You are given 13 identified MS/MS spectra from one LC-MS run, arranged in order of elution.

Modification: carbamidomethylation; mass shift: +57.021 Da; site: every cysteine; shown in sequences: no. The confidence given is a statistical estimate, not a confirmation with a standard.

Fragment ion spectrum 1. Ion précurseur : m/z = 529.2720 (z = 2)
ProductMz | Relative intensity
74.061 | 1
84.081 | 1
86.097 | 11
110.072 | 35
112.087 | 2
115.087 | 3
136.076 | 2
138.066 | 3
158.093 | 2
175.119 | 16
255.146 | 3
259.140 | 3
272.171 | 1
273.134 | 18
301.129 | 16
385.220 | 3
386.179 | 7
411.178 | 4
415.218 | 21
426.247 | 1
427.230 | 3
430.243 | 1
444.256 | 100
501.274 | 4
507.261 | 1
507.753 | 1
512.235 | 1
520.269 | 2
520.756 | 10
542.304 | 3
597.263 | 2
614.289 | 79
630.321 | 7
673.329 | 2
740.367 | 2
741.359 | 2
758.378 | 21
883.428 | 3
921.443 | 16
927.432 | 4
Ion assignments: 74.06 T immonium | 86.10 L/I immonium | 112.09 R-NH3 immonium | 158.09 y1-NH3+ | 175.12 y1+ | 259.14 y2-NH3+ | 385.22 b3+ | 386.18 int. DRN | 415.22 y7++ | 426.25 y4-H2O+ | 427.23 y4-NH3+ | 444.26 y4+ | 520.27 p-H2O++ | 520.76 p-NH3++ | 597.26 b5-NH3+ | 614.29 b5+ | 673.33 y6+ | 883.43 b8+ | 927.43 y8-NH3+
Peptide call: IDRNDPATR (confidence 99%)
Calculated monoisotopic mass: 1056.5312 Da
Residues whose order the peaks leave open: I1-D2, N4-D5, P6-T8

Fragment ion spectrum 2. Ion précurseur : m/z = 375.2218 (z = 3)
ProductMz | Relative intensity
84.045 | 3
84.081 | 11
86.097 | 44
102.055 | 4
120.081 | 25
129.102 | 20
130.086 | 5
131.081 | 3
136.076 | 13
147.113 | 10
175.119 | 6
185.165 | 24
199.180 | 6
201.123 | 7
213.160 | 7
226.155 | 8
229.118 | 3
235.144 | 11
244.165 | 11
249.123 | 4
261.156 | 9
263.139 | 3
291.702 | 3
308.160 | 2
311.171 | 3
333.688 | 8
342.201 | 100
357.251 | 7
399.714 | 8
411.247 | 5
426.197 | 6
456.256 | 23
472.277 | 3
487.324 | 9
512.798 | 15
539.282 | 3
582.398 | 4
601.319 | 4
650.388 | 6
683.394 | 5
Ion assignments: 86.10 L/I immonium | 175.12 y1+ | 185.17 a2+ | 201.12 int. ID-CO | 213.16 b2+ | 229.12 int. ID | 333.69 y6-NH3++ | 342.20 y6++ | 399.71 y7++ | 411.25 y3-NH3+ | 456.26 y8++ | 512.80 y9++ | 683.39 y6+
Peptide call: VLIDPASRPR (confidence 90%)
Calculated monoisotopic mass: 1122.6509 Da
Residues whose order the peaks leave open: P5-P9

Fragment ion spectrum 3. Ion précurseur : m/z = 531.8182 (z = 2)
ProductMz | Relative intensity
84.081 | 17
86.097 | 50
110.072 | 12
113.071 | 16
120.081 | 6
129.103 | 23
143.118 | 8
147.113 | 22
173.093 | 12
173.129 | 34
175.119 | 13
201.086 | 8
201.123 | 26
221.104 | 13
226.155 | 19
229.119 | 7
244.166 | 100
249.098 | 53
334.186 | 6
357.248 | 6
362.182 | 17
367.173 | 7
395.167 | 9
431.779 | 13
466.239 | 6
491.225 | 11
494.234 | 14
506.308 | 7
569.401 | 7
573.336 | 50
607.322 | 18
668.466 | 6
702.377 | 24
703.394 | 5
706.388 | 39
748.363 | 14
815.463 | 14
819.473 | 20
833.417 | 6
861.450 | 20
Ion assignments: 84.08 K-NH3 immonium | 86.10 L/I immonium | 110.07 H immonium | 129.10 y1-H2O+ | 147.11 y1+ | 173.09 a2+ | 201.09 b2+ | 226.16 y2-H2O+ | 244.17 y2+ | 357.25 y3+ | 367.17 a4+ | 395.17 b4+ | 431.78 y8++ | 466.24 a5+ | 494.23 b5+ | 569.40 y5+ | 607.32 b6+ | 668.47 y6+ | 706.39 b7+ | 819.47 b8+
Peptide call: AEGHVLVIPK (confidence 99%)
Calculated monoisotopic mass: 1061.6233 Da
Residues whose order the peaks leave open: A1-E2, G3-H4

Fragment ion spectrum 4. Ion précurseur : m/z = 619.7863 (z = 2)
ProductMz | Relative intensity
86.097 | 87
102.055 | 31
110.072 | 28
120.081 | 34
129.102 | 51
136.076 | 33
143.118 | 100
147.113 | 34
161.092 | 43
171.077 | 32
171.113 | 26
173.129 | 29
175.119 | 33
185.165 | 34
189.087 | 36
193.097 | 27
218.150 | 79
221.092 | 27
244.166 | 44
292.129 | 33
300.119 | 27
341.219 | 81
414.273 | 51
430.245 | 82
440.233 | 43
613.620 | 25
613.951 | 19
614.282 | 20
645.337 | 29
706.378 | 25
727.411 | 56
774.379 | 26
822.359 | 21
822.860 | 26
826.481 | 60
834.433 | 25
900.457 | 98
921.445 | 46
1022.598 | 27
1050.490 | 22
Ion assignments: 102.06 E immonium | 120.08 F immonium | 129.10 y1-H2O+ | 147.11 y1+ | 161.09 a2+ | 171.08 b2-H2O+ | 189.09 b2+ | 300.12 b3-H2O+ | 430.25 y3+ | 645.34 y5+ | 774.38 y6+ | 921.45 y7+ | 1050.49 y8+
Peptide call: TSEFESQPWK (confidence 99%)
Calculated monoisotopic mass: 1237.5615 Da
Residues whose order the peaks leave open: T1-S2, S6-Q7, P8-W9

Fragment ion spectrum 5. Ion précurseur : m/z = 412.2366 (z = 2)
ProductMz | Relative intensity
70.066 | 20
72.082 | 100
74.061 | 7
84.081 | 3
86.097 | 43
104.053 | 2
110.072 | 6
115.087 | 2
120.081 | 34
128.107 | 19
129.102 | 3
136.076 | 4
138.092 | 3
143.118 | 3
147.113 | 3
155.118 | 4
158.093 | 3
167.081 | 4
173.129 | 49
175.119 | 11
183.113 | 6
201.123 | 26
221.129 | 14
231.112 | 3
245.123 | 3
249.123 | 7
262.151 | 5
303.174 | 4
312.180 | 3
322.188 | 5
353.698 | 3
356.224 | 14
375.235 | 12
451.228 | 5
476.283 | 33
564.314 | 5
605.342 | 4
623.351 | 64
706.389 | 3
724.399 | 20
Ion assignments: 72.08 V immonium | 74.06 T immonium | 86.10 L/I immonium | 120.08 F immonium | 158.09 y1-NH3+ | 173.13 a2+ | 175.12 y1+ | 183.11 b2-H2O+ | 201.12 b2+ | 221.13 int. TF-CO | 231.11 int. TF-H2O | 245.12 y2-NH3+ | 249.12 int. TF | 262.15 y2+ | 303.17 y5-H2O++ | 312.18 y5++ | 353.70 y6-H2O++ | 375.24 y3+ | 476.28 y4+ | 605.34 y5-H2O+ | 623.35 y5+ | 706.39 y6-H2O+ | 724.40 y6+
Peptide call: VTFTLSR (confidence 99%)
Calculated monoisotopic mass: 822.4600 Da
Residues whose order the peaks leave open: none

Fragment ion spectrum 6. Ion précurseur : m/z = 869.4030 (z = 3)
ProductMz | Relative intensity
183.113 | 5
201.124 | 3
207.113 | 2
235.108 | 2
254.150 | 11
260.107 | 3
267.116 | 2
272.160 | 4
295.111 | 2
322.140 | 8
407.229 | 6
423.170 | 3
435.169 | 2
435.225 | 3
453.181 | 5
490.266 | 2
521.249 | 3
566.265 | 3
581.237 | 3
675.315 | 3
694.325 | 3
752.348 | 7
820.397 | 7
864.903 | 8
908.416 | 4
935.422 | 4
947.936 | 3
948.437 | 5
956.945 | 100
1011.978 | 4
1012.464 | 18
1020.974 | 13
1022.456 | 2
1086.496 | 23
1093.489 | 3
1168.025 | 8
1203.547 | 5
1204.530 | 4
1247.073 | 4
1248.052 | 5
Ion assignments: 183.11 b2-H2O+ | 201.12 b2+ | 207.11 int. AY-CO | 235.11 int. AY | 254.15 b3-H2O+ | 260.11 int. MQ | 267.12 int. YM-CO | 272.16 b3+ | 295.11 int. YM | 322.14 int. SAY | 407.23 a4+ | 423.17 int. YMQ | 435.23 b4+ | 453.18 int. SAYM | 521.25 y4+ | 566.27 b5+ | 694.33 b6+ | 752.35 y13++ | 820.40 y7+ | 864.90 y15++ | 908.42 y16++ | 935.42 y8+ | 947.94 y17-H2O++ | 948.44 y17-NH3++ | 956.95 y17++ | 1011.98 y18-H2O++ | 1012.46 y18-NH3++ | 1020.97 y18++ | 1086.50 y19++ | 1168.03 y20++ | 1203.55 y21++ | 1247.07 y22++
Peptide call: ISAYMQPSPQPAREDDAVENTMR (confidence 99%)
Calculated monoisotopic mass: 2605.1901 Da
Residues whose order the peaks leave open: P9-Q10, P11-D15, A17-E19, N20-R23

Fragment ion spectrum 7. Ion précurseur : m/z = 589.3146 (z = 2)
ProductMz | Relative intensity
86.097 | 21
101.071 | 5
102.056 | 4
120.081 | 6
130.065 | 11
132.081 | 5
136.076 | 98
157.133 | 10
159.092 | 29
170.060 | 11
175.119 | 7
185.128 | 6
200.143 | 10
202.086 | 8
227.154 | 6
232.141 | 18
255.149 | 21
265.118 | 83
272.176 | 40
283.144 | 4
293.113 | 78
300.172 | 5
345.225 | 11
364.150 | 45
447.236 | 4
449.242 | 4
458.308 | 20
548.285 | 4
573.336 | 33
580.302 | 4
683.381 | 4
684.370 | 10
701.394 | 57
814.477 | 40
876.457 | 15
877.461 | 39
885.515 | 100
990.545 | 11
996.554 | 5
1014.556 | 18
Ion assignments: 86.10 L/I immonium | 101.07 Q immonium | 102.06 E immonium | 136.08 Y immonium | 157.13 int. AL-CO | 175.12 y1+ | 185.13 int. AL | 232.14 y2+ | 265.12 a2+ | 293.11 b2+ | 345.23 y3+ | 364.15 b3+ | 458.31 y4+ | 573.34 y5+ | 683.38 y6-H2O+ | 684.37 y6-NH3+ | 701.39 y6+ | 814.48 y7+ | 885.52 y8+ | 996.55 y9-H2O+ | 1014.56 y9+
Peptide call: YEALQDLLGR (confidence 99%)
Calculated monoisotopic mass: 1176.6139 Da
Residues whose order the peaks leave open: none

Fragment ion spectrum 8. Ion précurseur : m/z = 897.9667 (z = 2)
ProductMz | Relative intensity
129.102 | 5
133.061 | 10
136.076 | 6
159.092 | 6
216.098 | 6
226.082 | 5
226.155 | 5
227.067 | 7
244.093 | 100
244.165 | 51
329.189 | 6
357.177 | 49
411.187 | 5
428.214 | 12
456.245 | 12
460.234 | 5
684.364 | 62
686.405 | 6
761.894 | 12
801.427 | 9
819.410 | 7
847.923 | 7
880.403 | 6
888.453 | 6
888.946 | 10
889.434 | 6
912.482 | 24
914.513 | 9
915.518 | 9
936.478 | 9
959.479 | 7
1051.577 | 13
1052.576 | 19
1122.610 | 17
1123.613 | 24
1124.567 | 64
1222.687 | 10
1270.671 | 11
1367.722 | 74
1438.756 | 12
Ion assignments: 129.10 y1-H2O+ | 216.10 a2+ | 226.08 b2-H2O+ | 226.16 y2-H2O+ | 227.07 b2-NH3+ | 244.09 b2+ | 244.17 y2+ | 357.18 b3+ | 411.19 b4-NH3+ | 428.21 b4+ | 456.25 y4+ | 684.36 y12++ | 959.48 y8+ | 1270.67 y11+ | 1367.72 y12+ | 1438.76 y13+
Peptide call: DQIAPPTINFLEPDPK (confidence 90%)
Calculated monoisotopic mass: 1793.9200 Da
Residues whose order the peaks leave open: D1-Q2, P6-I8, N9-E12, P13-D14, P15-K16

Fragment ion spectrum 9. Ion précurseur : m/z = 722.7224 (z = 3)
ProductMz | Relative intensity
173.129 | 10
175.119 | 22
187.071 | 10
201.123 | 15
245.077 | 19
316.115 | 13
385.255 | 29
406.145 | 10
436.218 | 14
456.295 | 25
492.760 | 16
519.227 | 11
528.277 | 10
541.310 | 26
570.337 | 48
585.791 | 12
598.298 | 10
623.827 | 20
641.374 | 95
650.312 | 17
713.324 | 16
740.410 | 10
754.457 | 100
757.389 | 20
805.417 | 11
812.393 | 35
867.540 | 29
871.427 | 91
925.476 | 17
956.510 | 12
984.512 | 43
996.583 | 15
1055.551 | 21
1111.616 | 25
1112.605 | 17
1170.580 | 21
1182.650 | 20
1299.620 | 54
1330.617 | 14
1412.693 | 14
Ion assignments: 173.13 int. VT-CO | 175.12 y1+ | 187.07 int. AD | 201.12 int. VT | 245.08 int. DE | 316.12 int. ADE | 385.26 y3+ | 436.22 b9++ | 456.30 y4+ | 492.76 b10++ | 528.28 b11++ | 541.31 b5+ | 570.34 y5+ | 585.79 b12++ | 641.37 y6+ | 650.31 b13++ | 754.46 y7+ | 757.39 b7+ | 867.54 y8+ | 871.43 b9+ | 984.51 b10+ | 996.58 y9+ | 1055.55 b11+ | 1111.62 y10+ | 1170.58 b12+ | 1182.65 y11+ | 1299.62 b13+ | 1412.69 b14+
Peptide call: RADVVTDGGIADEILANAPLR (confidence 99%)
Calculated monoisotopic mass: 2165.1440 Da
Residues whose order the peaks leave open: R1-V5, T6-D7, P19-L20

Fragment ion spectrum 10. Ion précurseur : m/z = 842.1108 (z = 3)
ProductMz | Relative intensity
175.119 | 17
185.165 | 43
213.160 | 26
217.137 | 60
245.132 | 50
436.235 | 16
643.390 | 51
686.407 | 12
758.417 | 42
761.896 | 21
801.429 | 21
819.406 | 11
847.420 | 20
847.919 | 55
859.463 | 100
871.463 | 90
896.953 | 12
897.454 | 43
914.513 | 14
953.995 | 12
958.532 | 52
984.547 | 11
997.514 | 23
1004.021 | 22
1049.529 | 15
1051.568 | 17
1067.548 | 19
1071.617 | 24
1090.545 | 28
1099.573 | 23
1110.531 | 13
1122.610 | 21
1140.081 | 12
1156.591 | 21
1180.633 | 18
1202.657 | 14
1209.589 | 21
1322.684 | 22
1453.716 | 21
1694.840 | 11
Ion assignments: 175.12 y1+ | 185.17 a2+ | 213.16 b2+ | 643.39 y6+ | 758.42 y7+ | 859.46 y8+ | 896.95 y17-H2O++ | 897.45 y17-NH3++ | 958.53 y9+ | 1004.02 y19++ | 1071.62 y10+ | 1156.59 y22++ | 1202.66 y11+ | 1209.59 b12+ | 1322.68 b13+ | 1453.72 b14+
Peptide call: LVASFPVGHGDEIMLVTDGGQLIR (confidence 90%)
Calculated monoisotopic mass: 2523.3155 Da
Residues whose order the peaks leave open: L1-V2, A3-F5, P6-E12, G19-I23
Probably co-isolated: MLVGESLVGDGNEVAHIDLIMGPR (3+), giving 245.13 b2+ | 686.41 y6+ | 801.43 y7+ | 914.51 y8+ | 1051.57 y9+ | 1122.61 y10+

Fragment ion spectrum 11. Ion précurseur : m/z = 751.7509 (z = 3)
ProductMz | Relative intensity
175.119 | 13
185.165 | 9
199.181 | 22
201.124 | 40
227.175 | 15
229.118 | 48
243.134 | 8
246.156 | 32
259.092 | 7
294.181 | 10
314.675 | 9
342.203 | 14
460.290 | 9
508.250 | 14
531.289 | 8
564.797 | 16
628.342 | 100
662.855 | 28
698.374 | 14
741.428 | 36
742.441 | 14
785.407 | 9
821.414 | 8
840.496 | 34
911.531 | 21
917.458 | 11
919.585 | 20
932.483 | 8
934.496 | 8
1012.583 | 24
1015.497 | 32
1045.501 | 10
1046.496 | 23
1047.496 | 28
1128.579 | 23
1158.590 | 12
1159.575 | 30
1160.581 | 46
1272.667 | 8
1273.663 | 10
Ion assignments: 175.12 y1+ | 199.18 a2+ | 201.12 int. ID-CO | 227.18 b2+ | 229.12 int. ID | 243.13 int. EL | 246.16 y2+ | 314.68 y6++ | 342.20 b3+ | 508.25 b9++ | 531.29 y5+ | 564.80 b10++ | 628.34 y6+ | 662.86 b12-H2O++ | 698.37 b13-H2O++ | 741.43 y7+ | 785.41 b7+ | 840.50 y8+ | 911.53 y9+ | 1012.58 y10+ | 1015.50 b9+ | 1128.58 b10+
Peptide call: IIDKDEATELLTAVLPGLDAR (confidence 99%)
Calculated monoisotopic mass: 2252.2264 Da
Residues whose order the peaks leave open: K4-A7, T8-E9, G17-D19

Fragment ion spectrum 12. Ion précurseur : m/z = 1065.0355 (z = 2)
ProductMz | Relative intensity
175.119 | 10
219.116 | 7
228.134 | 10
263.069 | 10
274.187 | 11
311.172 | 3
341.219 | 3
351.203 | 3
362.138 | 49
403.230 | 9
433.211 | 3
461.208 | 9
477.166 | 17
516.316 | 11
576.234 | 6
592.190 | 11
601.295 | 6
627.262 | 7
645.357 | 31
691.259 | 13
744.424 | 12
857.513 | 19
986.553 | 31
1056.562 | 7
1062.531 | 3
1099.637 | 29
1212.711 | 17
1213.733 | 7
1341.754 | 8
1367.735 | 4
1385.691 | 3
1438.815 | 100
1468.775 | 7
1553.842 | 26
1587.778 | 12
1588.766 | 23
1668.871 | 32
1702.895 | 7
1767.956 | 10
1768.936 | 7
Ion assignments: 175.12 y1+ | 263.07 int. DM(ox) | 274.19 y2+ | 362.14 b3+ | 403.23 y3+ | 433.21 a4+ | 461.21 b4+ | 477.17 int. DM(ox)VD | 516.32 y4+ | 576.23 b5+ | 627.26 b6-CH4SO+ | 645.36 y5+ | 691.26 b6+ | 744.42 y6+ | 857.51 y7+ | 986.55 y8+ | 1099.64 y9+ | 1212.71 y10+ | 1341.75 y11+ | 1438.82 y12+ | 1553.84 y13+ | 1668.87 y14+
Peptide call: VDM(ox)VDDPELLELVELEVR (confidence 99%)
Calculated monoisotopic mass: 2128.0610 Da
Residues whose order the peaks leave open: V1-M3

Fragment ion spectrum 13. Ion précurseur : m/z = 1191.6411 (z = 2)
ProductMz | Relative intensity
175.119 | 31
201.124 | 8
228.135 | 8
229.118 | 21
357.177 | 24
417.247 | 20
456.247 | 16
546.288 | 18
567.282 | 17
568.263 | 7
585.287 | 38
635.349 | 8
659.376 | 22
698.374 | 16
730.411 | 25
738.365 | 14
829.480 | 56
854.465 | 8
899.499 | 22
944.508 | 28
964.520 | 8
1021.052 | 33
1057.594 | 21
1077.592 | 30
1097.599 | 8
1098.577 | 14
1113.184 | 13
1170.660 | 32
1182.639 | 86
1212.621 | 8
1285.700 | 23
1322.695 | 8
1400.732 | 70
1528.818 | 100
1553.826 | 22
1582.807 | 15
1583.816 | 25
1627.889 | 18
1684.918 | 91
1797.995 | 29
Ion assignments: 175.12 y1+ | 201.12 a2+ | 228.14 int. LN | 229.12 b2+ | 357.18 int. LNE | 417.25 y3+ | 456.25 b4+ | 546.29 y4+ | 567.28 b5-H2O+ | 568.26 b5-NH3+ | 585.29 b5+ | 659.38 y5+ | 698.37 b6+ | 730.41 y6+ | 738.37 b7-NH3+ | 829.48 y7+ | 854.47 b8+ | 899.50 y16++ | 944.51 y8+ | 1021.05 y18++ | 1057.59 y9+ | 1077.59 y19++ | 1097.60 b10+ | 1170.66 y10+ | 1182.64 p-H2O++ | 1212.62 b11+ | 1285.70 y11+ | 1400.73 y12+ | 1528.82 y13+ | 1553.83 b14+ | 1627.89 y14+ | 1684.92 y15+ | 1798.00 y16+
Peptide call: EVLNELGVKDDLLDVALELER (confidence 99%)
Calculated monoisotopic mass: 2381.2690 Da
Residues whose order the peaks leave open: E1-V2, L19-E20

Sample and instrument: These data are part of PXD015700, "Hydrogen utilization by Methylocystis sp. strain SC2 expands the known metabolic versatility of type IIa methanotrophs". The sample derives from Methylocystis hydrogenophila. Cell pellets lysed by sonication in 2% sodium deoxycholate with TCEP at 95 °C, alkylated with iodoacetamide, digested with LysC and trypsin, SDC removed with TFA, C18 desalted; label-free LC-MS/MS on Q Exactive. Sample details: strain: SC2; material: cells. The proteins were cleaved with trypsin. Data were collected on Q Exactive.